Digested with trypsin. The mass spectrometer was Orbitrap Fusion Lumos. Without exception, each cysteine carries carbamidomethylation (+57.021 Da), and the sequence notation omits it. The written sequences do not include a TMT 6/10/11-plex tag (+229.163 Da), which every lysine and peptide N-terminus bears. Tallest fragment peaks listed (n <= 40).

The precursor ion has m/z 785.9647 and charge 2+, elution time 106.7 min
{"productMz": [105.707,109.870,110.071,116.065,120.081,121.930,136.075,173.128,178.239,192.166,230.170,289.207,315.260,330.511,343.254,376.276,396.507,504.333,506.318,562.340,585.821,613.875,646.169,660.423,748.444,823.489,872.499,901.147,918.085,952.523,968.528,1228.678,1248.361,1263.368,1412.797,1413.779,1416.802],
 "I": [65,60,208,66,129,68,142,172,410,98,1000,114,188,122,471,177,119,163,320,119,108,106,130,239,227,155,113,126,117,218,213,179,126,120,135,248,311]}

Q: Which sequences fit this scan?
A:
* LYIEYGVQK (99%)

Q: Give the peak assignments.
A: 230.170 [whole tag] | 343.254 [b1] | 506.318 [b2] | 660.423 [y4] | 748.444 [b4] | 952.523 [y6] | 968.528 [b6] | 315.260 [a1] | 1228.678 [y8] | 376.276 [y1] | 504.333 [y2] | 823.489 [y5] | 136.075 [Y immonium]

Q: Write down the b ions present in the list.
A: b1, b2, b4 and b6.